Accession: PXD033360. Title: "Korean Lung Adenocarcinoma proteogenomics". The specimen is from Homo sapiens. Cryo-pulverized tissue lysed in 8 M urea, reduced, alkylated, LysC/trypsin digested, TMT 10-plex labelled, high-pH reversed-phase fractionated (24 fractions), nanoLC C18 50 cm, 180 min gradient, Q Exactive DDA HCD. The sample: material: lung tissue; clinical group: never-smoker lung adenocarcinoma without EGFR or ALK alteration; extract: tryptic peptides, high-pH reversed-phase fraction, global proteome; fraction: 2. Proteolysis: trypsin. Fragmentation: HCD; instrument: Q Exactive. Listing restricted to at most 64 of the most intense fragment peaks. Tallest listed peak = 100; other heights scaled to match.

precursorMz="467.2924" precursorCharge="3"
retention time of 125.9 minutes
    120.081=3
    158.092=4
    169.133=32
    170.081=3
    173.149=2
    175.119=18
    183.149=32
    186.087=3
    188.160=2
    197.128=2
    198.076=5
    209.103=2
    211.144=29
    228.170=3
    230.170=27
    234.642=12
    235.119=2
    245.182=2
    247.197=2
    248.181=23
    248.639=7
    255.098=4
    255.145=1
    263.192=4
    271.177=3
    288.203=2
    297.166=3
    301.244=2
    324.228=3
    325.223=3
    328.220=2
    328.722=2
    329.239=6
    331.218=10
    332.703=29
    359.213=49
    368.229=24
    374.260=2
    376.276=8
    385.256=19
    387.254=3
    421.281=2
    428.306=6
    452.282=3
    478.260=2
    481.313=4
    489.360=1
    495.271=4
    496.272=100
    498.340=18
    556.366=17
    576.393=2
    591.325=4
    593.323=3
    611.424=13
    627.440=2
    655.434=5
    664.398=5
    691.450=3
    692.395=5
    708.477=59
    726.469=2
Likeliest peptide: [+229.1629]-EHPVPLLPIR (99%)
Modifications: a TMT 6/10/11-plex tag on the N-terminus
Formula: C63[13C]4H111N16[15N]O15
Calculated mass: 1398.8550 Da
Mass error: +0.3 ppm
Bond coverage: 9 of 9
Species: Homo sapiens
Neutral mass: 1398.855 Da
Fragment annotation: [(175.119, "y1+"), (288.203, "y2+"), (385.256, "y3+"), (498.340, "y4+"), (611.424, "y5+"), (708.477, "y6+"), (359.213, "b1+"), (496.272, "b2+"), (248.639, "b2++"), (593.323, "b3+"), (297.166, "b3++"), (692.395, "b4+"), (158.092, "y1-NH3+"), (271.177, "y2-NH3+"), (368.229, "y3-NH3+"), (481.313, "y4-NH3+"), (691.450, "y6-NH3+"), (478.260, "b2-H2O+"), (331.218, "a1+"), (664.398, "a4+"), (169.133, "int. PV-CO"), (183.149, "int. PL-CO"), (197.128, "int. PV"), (211.144, "int. PL"), (235.119, "int. HP"), (324.228, "int. PLL"), (421.281, "int. PLLP"), (230.170, "tag ion")]